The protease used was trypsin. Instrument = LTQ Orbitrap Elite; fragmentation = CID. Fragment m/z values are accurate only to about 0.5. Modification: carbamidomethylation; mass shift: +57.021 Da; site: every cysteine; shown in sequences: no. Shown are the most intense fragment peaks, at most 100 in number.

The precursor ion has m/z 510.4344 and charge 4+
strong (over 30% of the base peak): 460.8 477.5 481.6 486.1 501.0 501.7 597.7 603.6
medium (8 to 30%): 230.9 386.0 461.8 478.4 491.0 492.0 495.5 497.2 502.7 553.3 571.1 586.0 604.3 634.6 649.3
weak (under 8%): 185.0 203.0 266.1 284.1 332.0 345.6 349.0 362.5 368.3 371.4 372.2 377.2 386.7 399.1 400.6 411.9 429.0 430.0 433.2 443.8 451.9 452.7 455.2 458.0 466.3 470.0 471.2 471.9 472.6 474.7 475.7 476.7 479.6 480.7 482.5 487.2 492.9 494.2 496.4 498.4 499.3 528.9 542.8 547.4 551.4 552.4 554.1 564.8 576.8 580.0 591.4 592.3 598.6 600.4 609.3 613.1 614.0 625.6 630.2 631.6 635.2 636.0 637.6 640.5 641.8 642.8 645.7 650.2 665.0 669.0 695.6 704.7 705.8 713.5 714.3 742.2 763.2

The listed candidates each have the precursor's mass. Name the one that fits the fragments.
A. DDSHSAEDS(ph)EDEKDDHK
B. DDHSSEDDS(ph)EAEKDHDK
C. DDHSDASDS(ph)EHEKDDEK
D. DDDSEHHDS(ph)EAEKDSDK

Choose A, DDSHSAEDS(ph)EDEKDDHK. Looking at matched b and y ions, we get 25 for A, 15 for B, 12 for C and 12 for D.

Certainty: near certain, 98%
Marked peaks: {"649.3": "y10^2", "603.6": "y15^3", "230.9": "b2", "613.1": "b6", "634.6": "b11^2", "497.2": "y4-NH3", "586.0": "b15^3 or b11-H3PO4^2", "486.1": "p-H3PO4^4", "498.4": "y4-NH3+i", "614.0": "b6+i"}